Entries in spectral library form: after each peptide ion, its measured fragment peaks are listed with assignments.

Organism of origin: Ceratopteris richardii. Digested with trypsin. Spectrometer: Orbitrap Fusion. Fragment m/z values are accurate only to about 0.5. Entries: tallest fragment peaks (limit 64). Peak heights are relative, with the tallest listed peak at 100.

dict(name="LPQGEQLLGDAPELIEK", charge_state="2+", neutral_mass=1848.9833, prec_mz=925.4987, x=[383.58,412.40,429.96,463.41,486.57,561.41,582.06,660.64,663.76,701.43,706.33,728.25,731.92,770.26,784.98,793.42,794.41,799.40,804.48,808.74,816.42,818.77,820.88,834.01,868.85,877.27,882.41,890.38,893.85,897.24,899.20,907.11,908.09,908.69,910.50,913.67,914.60,916.37,971.46,972.43,986.75,1043.18,1049.05,1051.48,1084.61,1085.80,1120.37,1124.28,1134.73,1138.40,1166.58,1191.79,1237.61,1238.65,1325.66,1337.67,1383.76,1437.41,1462.76,1468.56,1512.94,1576.79,1592.85,1705.95], I=[19,37,19,29,20,20,25,26,19,20,23,23,47,23,24,20,22,66,22,31,18,19,19,34,100,22,22,24,31,24,57,51,93,44,24,27,33,31,60,70,24,41,18,24,65,21,21,28,25,22,32,36,23,19,29,53,21,19,20,20,17,19,36,22], label=["","","","","","","","","","","","y6 or y13++","","","","","","y7","","","","","y15++","","y16++","","","","","","","","","","","","y8","precursor-H2O++","y9","","","","","b10","y10","y10 M+1","","","","","","","","","y12","","","","","","","","",""])
Confidence: confident

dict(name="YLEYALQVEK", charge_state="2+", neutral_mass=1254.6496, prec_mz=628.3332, x=[215.05,249.15,250.06,260.86,277.07,299.98,381.36,406.31,407.17,408.91,413.33,439.89,441.09,445.08,456.73,486.17,503.49,505.27,507.43,508.12,512.69,526.10,557.17,563.35,569.42,571.85,575.54,584.48,593.14,594.01,594.87,597.63,599.59,603.41,610.32,611.21,616.37,617.28,619.38,620.32,622.24,623.01,674.87,688.39,704.80,718.14,719.30,753.26,760.49,766.53,780.74,799.92,820.78,827.38,832.39,834.41,850.40,851.36,939.36,979.50,980.46,981.49,995.43,1110.53], I=[10,18,13,13,17,10,13,16,12,13,9,14,22,11,15,11,15,11,17,11,18,9,61,16,12,12,11,12,20,16,11,11,9,11,57,100,27,29,69,53,12,10,12,15,10,12,16,17,10,16,13,9,11,11,10,9,28,55,10,74,68,48,11,16], label=["","a2","","","b2","","","b3","","","","","","","","y4-NH3","","","","","","","","","","","","","","","","","","","","","y5","","precursor-H2O++","","b5-H2O","","","","","","","b6","","","","","","","y7-H2O","","y7","","","y8","","","",""])
Confidence: confident